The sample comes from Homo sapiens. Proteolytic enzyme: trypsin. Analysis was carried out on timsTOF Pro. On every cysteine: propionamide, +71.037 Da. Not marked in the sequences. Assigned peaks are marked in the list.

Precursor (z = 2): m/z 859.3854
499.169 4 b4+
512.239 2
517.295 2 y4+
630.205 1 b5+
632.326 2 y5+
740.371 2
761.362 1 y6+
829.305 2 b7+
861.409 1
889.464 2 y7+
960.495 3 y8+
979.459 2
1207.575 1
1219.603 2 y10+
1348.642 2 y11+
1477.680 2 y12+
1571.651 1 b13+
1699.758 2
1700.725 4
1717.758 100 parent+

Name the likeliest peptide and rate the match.
[-17.0265]-QEEEMQAKEDELQK
Match confidence: 99%